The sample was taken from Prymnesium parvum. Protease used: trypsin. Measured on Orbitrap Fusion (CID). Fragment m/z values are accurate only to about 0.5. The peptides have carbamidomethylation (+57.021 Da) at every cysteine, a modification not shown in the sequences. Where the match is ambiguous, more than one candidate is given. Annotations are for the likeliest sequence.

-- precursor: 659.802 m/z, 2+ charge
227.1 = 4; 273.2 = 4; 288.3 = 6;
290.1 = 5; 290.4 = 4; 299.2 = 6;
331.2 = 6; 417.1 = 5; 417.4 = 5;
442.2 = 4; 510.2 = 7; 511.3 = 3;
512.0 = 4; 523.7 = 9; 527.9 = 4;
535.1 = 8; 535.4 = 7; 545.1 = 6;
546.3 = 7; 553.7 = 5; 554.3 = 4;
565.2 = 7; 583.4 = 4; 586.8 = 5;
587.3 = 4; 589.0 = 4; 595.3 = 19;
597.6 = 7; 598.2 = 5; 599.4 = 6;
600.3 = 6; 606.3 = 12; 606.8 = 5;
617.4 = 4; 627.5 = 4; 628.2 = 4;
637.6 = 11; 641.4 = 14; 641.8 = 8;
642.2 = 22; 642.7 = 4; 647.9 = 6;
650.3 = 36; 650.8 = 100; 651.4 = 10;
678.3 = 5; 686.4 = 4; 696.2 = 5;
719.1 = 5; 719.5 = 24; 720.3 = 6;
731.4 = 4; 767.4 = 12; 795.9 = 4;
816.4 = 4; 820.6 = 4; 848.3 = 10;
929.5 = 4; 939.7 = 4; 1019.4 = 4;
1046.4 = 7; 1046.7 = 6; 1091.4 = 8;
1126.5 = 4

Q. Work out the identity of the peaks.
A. {"290.1": "y2", "535.1": "y4", "606.3": "y5", "719.5": "y6", "848.3": "y7", "1046.4": "y9", "523.7": "y9(2+)", "696.2": "b7-17", "767.4": "b8-17", "1126.5": "b11-18", "650.8": "parent-18(2+)", "720.3": "y6 iso1"}

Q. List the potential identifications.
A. QGSPTELANMDR
Confidence: high

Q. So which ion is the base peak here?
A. The signal at m/z 650.8 is annotated parent-18(2+): the whole peptide after loss of water.

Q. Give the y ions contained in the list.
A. y2, y4, y5, y6, y7 and y9.

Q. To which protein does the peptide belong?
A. CASTOR/POLLUX/SYM8 ion channel conserved domain-containing protein (AB1Y20_005779, A0AB34J2Q7), residues 245 to 256.

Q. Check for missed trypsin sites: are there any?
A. Zero.